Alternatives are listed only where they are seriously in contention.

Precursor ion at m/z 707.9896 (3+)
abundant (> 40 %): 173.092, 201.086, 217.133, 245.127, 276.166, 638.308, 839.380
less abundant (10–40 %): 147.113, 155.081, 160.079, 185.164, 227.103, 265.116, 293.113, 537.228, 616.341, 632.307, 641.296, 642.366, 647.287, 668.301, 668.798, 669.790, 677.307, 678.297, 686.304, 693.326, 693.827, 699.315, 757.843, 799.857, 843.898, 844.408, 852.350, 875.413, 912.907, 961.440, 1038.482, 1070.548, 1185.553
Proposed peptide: AEPFYEAEDYHQGFYKK [99%]
Calculated monoisotopic mass: 2120.9480 Da | Error: -0.5 ppm | Cleavages seen: 9 of 16 | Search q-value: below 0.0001 | From protein: Peptide methionine sulfoxide reductase MsrA (msrA, A0ABM5LXQ4) | Organism: Bacillus atrophaeus | Neutral mass: 2120.947 Da | Residues whose order the peaks leave open: A1-E2, A7-E8, Y10-Q12, G13-K16
Peak annotations:
* 839.380 = y13^2
* 173.092 = a2
* 201.086 = b2
* 912.907 = y14^2
* 961.440 = y15^2
* 641.296 = y15^3
* 757.843 = y12^2
* 147.113 = y1
* 693.827 = y11^2 isotope
* 1070.548 = y8
* 693.326 = y11^2
* 1185.553 = y9
* 642.366 = y5

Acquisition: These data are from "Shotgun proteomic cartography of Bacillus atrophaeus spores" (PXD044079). Material from Bacillus atrophaeus ATCC 9372 was analysed. Conditions of this sample: strain: ATCC 9372; material: spores; extract: SDS-PAGE single band, trypsin digest. Proteolytic enzyme: trypsin. What were the spectra measured on? Q Exactive HF.